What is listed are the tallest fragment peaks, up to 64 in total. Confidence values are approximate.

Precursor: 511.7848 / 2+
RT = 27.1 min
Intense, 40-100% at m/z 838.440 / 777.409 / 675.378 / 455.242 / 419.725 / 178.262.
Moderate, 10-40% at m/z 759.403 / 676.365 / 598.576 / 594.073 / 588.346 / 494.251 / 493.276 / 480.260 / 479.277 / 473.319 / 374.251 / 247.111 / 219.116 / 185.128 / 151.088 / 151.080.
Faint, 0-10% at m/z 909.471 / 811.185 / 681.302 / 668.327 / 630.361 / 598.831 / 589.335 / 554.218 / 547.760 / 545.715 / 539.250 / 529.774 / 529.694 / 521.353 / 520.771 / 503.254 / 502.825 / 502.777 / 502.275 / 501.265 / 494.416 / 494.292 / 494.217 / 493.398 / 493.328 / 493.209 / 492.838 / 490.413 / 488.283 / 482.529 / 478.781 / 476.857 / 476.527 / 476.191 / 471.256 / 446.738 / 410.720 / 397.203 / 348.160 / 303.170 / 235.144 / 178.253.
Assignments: y3 +AKR 374.251; y4 +V 473.319; y5 +D 588.346; y6 +S 675.378; y7 +Y 838.440; y7²⁺ 419.725; y8 +A 909.471; y8²⁺ 455.242; b2 +IA 185.128; y7-H2O²⁺ 410.720; precursor-H2O²⁺ 502.777
Peptide candidates: {"IAYSDVAKR": "99%"}
Calculated mass: 1021.5556 Da
Error: -0.6 ppm
Bonds covered: 6 of 8
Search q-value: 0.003
Protein: Chloride intracellular channel protein 4 (CLIC4, Q9Y696)
Residues: 242-250
Protein's organism: Homo sapiens
Order not shown by the fragments: A7-R9

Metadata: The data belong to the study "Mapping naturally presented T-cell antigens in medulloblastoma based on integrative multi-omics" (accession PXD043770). The analysed material came from Homo sapiens. Recorded for this sample: material: brain tumor tissue; clinical group: medulloblastoma; extract: HLA class I immunoprecipitation (W6/32). No protease step here; the peptides were measured undigested. Acquisition details: instrument Orbitrap Fusion Lumos, fragmentation CID.